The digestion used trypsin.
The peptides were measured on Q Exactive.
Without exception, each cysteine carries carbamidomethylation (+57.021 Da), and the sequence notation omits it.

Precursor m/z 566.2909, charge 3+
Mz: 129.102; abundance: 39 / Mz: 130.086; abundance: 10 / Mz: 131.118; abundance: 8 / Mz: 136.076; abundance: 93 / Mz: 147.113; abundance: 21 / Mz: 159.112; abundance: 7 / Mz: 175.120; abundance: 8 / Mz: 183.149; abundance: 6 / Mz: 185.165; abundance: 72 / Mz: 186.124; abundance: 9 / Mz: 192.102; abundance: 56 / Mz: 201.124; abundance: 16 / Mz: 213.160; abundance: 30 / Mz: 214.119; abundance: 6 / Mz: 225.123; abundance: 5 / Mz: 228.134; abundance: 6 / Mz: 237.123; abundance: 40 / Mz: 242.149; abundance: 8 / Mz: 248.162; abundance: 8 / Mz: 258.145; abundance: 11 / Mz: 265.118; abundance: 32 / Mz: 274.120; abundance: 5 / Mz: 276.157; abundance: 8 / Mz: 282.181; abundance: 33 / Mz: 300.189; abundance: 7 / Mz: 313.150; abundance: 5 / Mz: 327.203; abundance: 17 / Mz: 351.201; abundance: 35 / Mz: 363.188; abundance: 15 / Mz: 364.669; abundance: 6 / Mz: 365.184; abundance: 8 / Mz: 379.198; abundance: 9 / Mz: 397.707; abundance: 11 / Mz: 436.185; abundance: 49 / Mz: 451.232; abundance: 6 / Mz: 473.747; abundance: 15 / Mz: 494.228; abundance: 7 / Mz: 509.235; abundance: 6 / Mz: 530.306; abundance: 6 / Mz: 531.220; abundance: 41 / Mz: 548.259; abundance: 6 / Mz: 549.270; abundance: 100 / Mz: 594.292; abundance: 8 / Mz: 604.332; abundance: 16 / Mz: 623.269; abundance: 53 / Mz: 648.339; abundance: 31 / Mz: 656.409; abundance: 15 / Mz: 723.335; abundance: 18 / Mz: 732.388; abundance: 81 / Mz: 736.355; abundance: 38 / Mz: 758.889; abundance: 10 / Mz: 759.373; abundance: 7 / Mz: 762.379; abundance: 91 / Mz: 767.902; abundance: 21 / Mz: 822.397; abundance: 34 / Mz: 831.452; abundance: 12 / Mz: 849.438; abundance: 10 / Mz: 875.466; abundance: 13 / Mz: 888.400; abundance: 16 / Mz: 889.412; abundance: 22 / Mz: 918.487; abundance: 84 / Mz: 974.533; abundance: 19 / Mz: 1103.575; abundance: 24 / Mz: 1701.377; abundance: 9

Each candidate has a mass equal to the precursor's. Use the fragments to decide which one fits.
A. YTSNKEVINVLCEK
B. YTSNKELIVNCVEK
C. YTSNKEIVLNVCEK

It is A, YTSNKEVINVLCEK. Matches (b and y ions) = 13 for A, 7 for B and 9 for C.

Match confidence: high
Explained peaks:
y1-H2O 129.102
y1-NH3 130.086
imm Y 136.076
y1 147.113
int(VI-CO) 185.165
int(NV-CO) 186.124
int(VI) 213.160
int(NV) 214.119
int(IN) 228.134
a2 237.123
y2-H2O 258.145
b2 265.118
int(LC) 274.120
y2 276.157
int(VIN) 327.203
y3 436.185
y4 549.270
b5 594.292
y5 648.339
b6 723.335
y13-NH3++ 758.889
y6 762.379
b7 822.397
y7 875.466
y8 974.533
y9 1103.575